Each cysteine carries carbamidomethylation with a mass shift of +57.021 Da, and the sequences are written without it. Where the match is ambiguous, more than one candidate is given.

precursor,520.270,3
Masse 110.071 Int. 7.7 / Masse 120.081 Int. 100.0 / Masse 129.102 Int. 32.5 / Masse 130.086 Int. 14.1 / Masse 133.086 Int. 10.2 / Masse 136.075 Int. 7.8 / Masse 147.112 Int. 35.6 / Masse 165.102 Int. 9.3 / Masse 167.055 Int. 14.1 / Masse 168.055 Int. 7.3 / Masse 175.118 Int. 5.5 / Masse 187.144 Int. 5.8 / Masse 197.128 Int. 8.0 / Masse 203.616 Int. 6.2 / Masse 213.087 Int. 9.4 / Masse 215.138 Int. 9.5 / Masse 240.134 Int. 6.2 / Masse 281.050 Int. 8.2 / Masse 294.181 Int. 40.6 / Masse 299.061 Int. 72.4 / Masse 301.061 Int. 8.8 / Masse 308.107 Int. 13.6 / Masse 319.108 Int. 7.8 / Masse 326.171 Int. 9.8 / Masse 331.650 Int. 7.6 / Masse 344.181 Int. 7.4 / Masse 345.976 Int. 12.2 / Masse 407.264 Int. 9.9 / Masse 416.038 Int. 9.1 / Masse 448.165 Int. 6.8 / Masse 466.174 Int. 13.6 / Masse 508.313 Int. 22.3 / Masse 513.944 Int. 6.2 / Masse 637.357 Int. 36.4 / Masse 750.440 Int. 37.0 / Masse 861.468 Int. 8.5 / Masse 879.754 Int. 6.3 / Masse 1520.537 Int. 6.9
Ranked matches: {"FCTGLTQIETLFK as its M+1 isotope": "90%"}
Modifications: only the fixed ones | Elemental formula: C71H112N16O21S | Calculated monoisotopic mass: 1556.7909 Da | Explained intensity: 65% | Protein: Creatine kinase B-type (CKB, P12277) | Location: 253-265 | Taxon: Homo sapiens | Observed mass: 1557.788 Da (M+1 peak)
Annotation: 147.112 (y1), 294.181 (y2), 407.264 (y3), 508.313 (y4), 637.357 (y5), 750.440 (y6), 308.107 (b2), 466.174 (b4), 129.102 (y1-H2O), 130.086 (y1-NH3), 861.468 (y7-NH3), 448.165 (b4-H2O), 187.144 (int(LT-CO)), 197.128 (int(LT-H2O)), 215.138 (int(LT)), 319.108 (int(CTG)), 326.171 (int(IET-H2O)), 344.181 (int(IET)), 120.081 (imm(F))

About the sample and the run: Sampled organism(s): Homo sapiens. Conditions of this sample: material: saphenous vein tissue; clinical group: normal saphenous vein; extract: 0.5 M NaCl extract. Proteins were subjected to digestion with trypsin. Fragmentation: HCD.